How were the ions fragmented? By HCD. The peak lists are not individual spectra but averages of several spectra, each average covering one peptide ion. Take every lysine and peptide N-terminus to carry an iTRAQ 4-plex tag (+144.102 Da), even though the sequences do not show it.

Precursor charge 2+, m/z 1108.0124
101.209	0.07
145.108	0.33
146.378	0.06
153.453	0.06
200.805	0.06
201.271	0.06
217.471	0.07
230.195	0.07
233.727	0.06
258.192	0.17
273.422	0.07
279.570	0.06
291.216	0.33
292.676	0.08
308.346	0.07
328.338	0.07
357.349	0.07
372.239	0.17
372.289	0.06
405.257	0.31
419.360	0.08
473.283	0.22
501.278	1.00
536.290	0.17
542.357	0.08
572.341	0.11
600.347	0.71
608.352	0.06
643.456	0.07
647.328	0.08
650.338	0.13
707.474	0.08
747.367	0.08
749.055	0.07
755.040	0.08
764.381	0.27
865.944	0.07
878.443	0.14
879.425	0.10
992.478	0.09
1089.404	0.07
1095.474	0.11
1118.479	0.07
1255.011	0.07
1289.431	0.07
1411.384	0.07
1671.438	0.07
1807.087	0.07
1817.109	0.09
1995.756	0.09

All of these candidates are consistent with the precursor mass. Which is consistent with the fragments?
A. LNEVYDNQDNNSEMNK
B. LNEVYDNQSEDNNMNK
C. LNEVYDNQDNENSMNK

B. A count of matched b and y ions gives 10 for A, 13 for B and 10 for C.

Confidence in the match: 99%
Assignments: y(1) = 291.216 | y(2) = 405.257 | y(3) = 536.290 | y(4) = 650.338 | y(5) = 764.381 | y(6) = 879.425 | y(8) = 1095.474 | b(1) = 258.192 | b(2) = 372.239 | b(3) = 501.278 | b(4) = 600.347 | b(6) = 878.443 | b(7) = 992.478 | y(5)-NH3 = 747.367 | a(1) = 230.195 | a(3) = 473.283 | cleaved tag = 145.108